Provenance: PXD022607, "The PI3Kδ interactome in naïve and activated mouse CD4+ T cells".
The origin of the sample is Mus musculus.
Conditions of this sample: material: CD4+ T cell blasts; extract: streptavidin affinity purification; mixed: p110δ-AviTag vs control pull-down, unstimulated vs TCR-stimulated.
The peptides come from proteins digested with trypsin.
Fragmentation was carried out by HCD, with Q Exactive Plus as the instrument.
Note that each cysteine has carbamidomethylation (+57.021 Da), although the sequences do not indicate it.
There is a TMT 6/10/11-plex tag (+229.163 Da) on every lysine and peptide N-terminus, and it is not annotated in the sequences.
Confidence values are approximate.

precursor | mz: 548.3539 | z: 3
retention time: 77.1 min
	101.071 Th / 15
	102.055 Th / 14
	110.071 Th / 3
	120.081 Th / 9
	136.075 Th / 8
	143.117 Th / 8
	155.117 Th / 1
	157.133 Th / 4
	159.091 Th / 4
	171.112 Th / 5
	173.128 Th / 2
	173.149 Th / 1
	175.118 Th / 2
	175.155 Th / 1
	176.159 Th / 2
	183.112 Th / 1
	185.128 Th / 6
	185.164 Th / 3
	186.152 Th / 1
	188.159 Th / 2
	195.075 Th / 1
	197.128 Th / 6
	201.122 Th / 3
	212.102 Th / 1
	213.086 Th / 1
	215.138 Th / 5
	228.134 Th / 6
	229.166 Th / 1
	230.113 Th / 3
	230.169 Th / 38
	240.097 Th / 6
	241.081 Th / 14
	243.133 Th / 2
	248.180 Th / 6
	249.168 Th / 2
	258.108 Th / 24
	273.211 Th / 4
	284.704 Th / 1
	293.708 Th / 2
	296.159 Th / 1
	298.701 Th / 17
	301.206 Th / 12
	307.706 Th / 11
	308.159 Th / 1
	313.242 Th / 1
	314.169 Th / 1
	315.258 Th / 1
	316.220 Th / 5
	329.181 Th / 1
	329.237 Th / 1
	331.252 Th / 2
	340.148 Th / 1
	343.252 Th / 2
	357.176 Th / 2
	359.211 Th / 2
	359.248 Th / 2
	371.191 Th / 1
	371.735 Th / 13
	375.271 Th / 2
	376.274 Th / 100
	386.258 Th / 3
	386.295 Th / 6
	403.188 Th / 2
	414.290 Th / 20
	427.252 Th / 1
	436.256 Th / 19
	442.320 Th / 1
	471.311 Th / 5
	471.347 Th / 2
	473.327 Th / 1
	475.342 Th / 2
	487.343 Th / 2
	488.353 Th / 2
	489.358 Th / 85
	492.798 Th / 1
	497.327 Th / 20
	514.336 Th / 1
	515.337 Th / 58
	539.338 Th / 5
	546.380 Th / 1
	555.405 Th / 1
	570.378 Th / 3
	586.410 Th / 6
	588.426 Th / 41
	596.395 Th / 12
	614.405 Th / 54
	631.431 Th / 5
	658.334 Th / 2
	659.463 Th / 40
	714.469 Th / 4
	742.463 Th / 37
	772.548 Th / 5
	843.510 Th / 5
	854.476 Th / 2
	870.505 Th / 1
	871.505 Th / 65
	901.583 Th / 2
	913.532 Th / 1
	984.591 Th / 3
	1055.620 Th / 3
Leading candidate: AITVQEIAVLK
Conf.: confident
Formula: C70[13C]8H137N15[15N]2O20 | Calculated mass: 1642.0435 Da | Error: -2.2 ppm | Explained intensity: 80% | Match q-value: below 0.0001 | From protein: Pseudouridylate synthase 7 homolog (Pus7, Q91VU7) | Residues: 296-306 | Taxon: Mus musculus | Neutral mass: 1642.040 Da | Order not shown by the fragments: none
Identified fragments: 376.27: y1 | 489.36: y2 | 871.51: b6 | 515.34: b3 | 614.41: b4 | 588.43: y3 | 659.46: y4 | 230.17: cleaved tag | 742.46: b5 | 258.11: internal QE | 497.33: b3-18 | 414.29: b2 | 101.07: Imm-Q | 102.06: Imm-E | 301.21: b1 | 596.40: b4-18 | 143.12: internal AV-28 | 197.13: internal IT-18 | 228.13: internal VQ | 386.30: a2 | 240.10: internal QE-18 | 185.13: internal IA | 586.41: a4 | 843.51: a6 | 215.14: internal IT | 772.55: y5 | 171.11: internal AV | 714.47: a5 | 273.21: a1 | 157.13: internal IA-28 | 230.11: internal QE-28 | 1055.62: b8 | 201.12: internal TV | 984.59: b7 | 359.25: y1-17 | 901.58: y6 | 173.13: internal TV-28 | 854.48: b6-17 | 357.18: internal VQE | 243.13: internal EI | 487.34: a3 | 471.35: y2-18 | 371.19: internal QEI | 314.17: internal EIA | 296.16: internal EIA-18 | 329.18: internal TVQ | 183.11: internal TV-18